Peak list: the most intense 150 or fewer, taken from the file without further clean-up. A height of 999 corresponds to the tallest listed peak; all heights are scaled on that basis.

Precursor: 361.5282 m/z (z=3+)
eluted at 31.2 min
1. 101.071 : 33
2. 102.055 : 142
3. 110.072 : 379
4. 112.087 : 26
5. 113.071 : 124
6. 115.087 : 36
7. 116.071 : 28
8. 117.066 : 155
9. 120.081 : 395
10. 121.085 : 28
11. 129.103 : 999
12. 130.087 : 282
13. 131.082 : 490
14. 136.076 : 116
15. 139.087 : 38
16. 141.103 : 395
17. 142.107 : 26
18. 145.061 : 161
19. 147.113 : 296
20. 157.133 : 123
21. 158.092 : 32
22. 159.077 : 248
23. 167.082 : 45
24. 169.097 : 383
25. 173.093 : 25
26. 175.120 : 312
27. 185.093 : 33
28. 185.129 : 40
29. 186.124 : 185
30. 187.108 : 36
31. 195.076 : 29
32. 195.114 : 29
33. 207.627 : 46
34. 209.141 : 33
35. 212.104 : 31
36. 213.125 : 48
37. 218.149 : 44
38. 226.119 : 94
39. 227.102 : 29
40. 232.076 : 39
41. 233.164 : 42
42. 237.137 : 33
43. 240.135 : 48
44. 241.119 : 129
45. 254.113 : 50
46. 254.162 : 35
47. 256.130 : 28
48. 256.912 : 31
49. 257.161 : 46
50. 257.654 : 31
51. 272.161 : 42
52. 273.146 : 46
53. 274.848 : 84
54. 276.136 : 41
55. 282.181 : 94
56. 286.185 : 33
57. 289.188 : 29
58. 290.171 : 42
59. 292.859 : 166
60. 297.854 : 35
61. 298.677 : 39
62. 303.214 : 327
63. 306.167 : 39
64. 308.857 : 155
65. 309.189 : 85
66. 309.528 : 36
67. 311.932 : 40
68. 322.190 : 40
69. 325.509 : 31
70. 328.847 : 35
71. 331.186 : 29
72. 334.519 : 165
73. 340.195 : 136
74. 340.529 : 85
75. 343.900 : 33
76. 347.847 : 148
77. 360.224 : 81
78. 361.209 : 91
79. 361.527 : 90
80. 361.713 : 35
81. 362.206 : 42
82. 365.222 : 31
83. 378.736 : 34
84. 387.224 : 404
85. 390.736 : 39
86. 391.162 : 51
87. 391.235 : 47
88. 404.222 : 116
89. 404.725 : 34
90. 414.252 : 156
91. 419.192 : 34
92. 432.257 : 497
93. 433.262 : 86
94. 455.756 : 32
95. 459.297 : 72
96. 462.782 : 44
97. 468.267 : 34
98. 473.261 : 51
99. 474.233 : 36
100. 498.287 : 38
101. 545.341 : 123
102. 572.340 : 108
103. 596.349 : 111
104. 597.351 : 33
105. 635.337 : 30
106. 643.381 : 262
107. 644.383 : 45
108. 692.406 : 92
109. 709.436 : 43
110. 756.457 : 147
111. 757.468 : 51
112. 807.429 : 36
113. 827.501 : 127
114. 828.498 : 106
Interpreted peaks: 175.12 is y1+ | 303.21 is y2+ | 432.26 is y3+ | 545.34 is y4+ | 692.41 is y5+ | 807.43 is y6+ | 404.22 is y6++ | 468.27 is y7++ | 276.14 is b2+ | 391.16 is b3+ | 158.09 is y1-NH3+ | 286.19 is y2-NH3+ | 414.25 is y3-H2O+ | 207.63 is y3-H2O++ | 474.23 is b4-CH4SO+ | 340.20 is p-CH4SO+++ | 361.53 is p+++ | 102.06 is Imm-E | 112.09 is Imm-R-NH3 | 120.08 is Imm-F | 121.09 is Imm-F isotope | 340.53 is p-CH4SO+++ isotope | 404.73 is y6++ isotope | 433.26 is y3+ isotope
Proposed peptide: M(+15.99)KDFLEKR (99%)
Modified residues: oxidation on M1; Elemental formula: C47H79N13O14S; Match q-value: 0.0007; Protein's organism: Homo sapiens; Neutral mass: 1081.563 Da; Order not fixed by the main ion series: none

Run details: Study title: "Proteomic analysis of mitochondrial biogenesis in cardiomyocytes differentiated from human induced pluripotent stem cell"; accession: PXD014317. Species in the dataset: Homo sapiens and Mus musculus. Recorded for this sample: material: iPSC-derived cardiomyocytes; time: day 17 of differentiation; extract: mitochondria-enriched protein extract. For digestion, trypsin was used. Data were collected on Q Exactive.